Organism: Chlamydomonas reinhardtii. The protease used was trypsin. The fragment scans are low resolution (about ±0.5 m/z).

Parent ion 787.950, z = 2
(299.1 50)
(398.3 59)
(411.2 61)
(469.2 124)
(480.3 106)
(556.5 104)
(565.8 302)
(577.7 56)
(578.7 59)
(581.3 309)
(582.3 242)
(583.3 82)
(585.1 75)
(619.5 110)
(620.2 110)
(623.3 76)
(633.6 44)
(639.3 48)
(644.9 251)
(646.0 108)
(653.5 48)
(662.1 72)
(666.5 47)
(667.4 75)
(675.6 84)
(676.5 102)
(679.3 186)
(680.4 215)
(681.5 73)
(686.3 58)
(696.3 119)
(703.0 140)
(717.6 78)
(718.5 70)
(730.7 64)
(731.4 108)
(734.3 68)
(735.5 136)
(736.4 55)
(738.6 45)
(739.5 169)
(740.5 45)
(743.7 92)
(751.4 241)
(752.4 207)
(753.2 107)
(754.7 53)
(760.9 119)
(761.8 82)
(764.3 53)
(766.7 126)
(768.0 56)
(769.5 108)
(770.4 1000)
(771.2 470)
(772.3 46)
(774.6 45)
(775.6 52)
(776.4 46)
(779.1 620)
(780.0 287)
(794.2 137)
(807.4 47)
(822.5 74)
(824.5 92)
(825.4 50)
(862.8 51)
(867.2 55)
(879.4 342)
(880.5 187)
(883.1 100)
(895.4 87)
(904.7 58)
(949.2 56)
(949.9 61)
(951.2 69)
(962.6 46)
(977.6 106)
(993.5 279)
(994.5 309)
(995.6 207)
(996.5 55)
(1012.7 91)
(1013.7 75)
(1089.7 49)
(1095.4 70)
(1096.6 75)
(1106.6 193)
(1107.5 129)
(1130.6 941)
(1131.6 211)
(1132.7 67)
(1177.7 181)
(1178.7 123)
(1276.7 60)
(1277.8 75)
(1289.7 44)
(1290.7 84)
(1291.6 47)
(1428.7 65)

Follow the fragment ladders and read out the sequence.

Taking the precursor at m/z 787.950 with its charge of 2+, we get a neutral mass of 1573.885 Da.

y-ion ladder, read starting at the C-terminus, from H2O plus a proton (19.018):
y(n) 480.3: +461.3 = a gap that this step does not resolve
y(n) 581.3: +101.0 = T
y(n) 680.4: +99.1 = V
y(n) 751.4: +71.0 = A
y(n) 822.5: +71.1 = A
y(n) 879.4: +56.9 = G
y(n) 993.5: +114.1 = N
y(n) 1106.6: +113.1 = L/I
y(n) 1177.7: +71.1 = A
y(n) 1276.7: +99.0 = V
MH+ - last y ion: 298.2 = a gap that this step does not resolve

b ions: N-terminus first, starting mass one proton (1.007):
b(n) 398.3: +397.3 = a gap that this step does not resolve
b(n) 469.2: +70.9 = A
b(n) 582.3: +113.1 = L/I
b(n) 696.3: +114.0 = N
b(n) 824.5: +128.2 = tentatively K/Q, or A + G, order unknown
b(n) 895.4: +70.9 = A
b(n) 994.5: +99.1 = V
b(n) 1095.4: +100.9 = T
b(n) 1428.7: +333.3 = tentatively F + W, or M(+15.99) + W, order unknown
Difference between MH+ less water and the last b ion: 128.2 = K/Q

Together the steps give {298.2}VALNGAAVT{333.3}(K/Q), with each open stretch written as its mass. L is written for L/I.

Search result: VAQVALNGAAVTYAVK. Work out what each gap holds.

VAQ accounts for the 298.2 gap (calc. 298.164).
YAV accounts for the 333.3 gap (calc. 333.169).
The peptide's calculated mass is 1573.883 Da.

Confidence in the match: firm
Peak labels: prec-H2O^2 779.1; y9 879.4; b11 994.5; y5 581.3; y10 993.5; b6 582.3; y7 751.4; y6 680.4; b11+i 995.6; y11 1106.6; y9+i 880.5; b7-NH3 679.3; y12 1177.7; y14^2 703.0; y11+i 1107.5; b5 469.2; y12+i 1178.7; b7 696.3; b11-NH3 977.6; y4 480.3; b9 824.5; b10 895.4; b6+i 583.3; y8 822.5; y6+i 681.5; b12 1095.4; y7-NH3 734.3; b15 1428.7; y13 1276.7; b4 398.3; b9+i 825.4; b9-NH3 807.4